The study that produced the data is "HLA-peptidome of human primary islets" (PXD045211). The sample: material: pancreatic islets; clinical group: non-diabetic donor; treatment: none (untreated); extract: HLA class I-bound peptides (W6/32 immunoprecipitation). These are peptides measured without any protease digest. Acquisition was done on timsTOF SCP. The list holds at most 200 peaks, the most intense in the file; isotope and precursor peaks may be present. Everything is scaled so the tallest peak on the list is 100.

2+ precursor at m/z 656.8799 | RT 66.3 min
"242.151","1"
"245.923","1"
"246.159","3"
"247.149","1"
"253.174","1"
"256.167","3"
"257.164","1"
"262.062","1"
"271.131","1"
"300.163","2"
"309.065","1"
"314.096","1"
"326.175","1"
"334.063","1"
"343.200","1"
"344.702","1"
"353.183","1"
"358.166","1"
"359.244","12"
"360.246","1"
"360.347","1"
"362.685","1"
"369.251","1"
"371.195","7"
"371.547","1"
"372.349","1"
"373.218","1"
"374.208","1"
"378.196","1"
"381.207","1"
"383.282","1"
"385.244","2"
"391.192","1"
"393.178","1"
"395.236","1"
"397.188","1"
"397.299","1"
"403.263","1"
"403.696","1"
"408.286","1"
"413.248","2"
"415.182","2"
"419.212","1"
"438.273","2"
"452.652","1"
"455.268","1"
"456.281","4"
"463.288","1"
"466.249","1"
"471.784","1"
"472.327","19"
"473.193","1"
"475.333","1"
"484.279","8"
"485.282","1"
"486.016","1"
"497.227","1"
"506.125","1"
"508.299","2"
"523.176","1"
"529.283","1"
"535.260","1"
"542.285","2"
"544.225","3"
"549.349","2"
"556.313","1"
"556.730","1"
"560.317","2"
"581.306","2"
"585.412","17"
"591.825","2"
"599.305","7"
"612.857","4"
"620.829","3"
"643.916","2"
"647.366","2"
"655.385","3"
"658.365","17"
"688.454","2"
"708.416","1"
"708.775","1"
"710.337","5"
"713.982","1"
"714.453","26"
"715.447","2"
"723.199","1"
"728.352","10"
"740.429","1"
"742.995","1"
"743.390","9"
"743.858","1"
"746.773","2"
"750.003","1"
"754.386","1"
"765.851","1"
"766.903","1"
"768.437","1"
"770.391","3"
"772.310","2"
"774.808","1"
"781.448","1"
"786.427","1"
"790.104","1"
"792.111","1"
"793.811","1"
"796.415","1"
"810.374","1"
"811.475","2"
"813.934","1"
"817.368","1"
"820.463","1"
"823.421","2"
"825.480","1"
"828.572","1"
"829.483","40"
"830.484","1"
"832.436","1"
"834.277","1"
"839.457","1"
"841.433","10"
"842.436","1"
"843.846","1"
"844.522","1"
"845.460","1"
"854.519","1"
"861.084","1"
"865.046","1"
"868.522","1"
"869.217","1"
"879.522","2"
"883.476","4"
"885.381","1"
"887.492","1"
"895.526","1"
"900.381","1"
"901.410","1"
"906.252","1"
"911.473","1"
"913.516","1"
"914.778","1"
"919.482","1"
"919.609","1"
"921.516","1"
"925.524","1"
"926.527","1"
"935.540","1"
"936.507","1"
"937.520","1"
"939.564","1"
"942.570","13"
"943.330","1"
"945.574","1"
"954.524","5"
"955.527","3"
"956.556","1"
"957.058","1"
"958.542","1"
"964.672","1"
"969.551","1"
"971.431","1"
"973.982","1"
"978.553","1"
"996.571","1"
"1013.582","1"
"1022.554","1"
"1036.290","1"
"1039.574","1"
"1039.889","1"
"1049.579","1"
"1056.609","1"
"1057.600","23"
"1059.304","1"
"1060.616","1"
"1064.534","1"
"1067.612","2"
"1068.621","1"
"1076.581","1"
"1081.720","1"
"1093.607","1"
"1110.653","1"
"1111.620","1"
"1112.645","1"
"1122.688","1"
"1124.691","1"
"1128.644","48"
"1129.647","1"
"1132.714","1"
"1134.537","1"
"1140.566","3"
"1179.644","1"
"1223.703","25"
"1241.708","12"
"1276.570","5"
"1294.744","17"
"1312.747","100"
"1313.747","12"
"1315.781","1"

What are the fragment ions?
- y2 +RA, 246.16
- y3 +I, 359.24
- y4 +L, 472.33
- y5 +L, 585.41
- y6 +E, 714.45
- y7 +D, 829.48
- y8 +L, 942.57
- y8(2+), 471.78
- y9 +D, 1057.60
- y10 +A, 1128.64
- y11 +L, 1241.71
- b3 +ALA, 256.17
- b4 +D, 371.20
- b5 +L, 484.28
- b6 +D, 599.31
- b7 +E, 728.35
- b8 +L, 841.43
- b9 +L, 954.52
- b10 +I, 1067.61
- b11 +R, 1223.70
- y7-H2O, 811.48
- y8-NH3, 925.52
- y9-H2O, 1039.57
- y10-NH3, 1111.62
- y10-NH3(2+), 556.31
- y11-NH3(2+), 612.86
- b4-H2O, 353.18
- b6-H2O, 581.31
- b7-H2O, 710.34
- b8-H2O, 823.42
- b9-H2O, 936.51
- b10-H2O, 1049.58
- a4, 343.20
- a5, 456.28
- a9, 926.53
- precursor, 1312.75
- internal LDE, 358.17
- internal LIR, 383.28
- internal LADL, 413.25
- internal ADLD, 415.18
- internal DLDE, 473.19
- y3 M+1, 360.25
- b5 M+1, 485.28
- y6 M+1, 715.45
- y7 M+1, 830.48
- b8 M+1, 842.44
- b9-H2O M+1, 937.52
- b9 M+1, 955.53
- b10 M+1, 1068.62
- y10 M+1, 1129.65
- precursor M+1, 1313.75

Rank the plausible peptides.
1. ALADLDELLIRA (almost certain, 99%)

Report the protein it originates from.
Basement membrane-specific heparan sulfate proteoglycan core protein (HSPG2, P98160), residues 1484 to 1495.

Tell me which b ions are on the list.
b3, b4, b5, b6, b7, b8, b9, b10 and b11.

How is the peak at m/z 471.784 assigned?
That's y8(2+) at m/z 471.784, in other words the last 8 residues (LDELLIRA), charge 2+.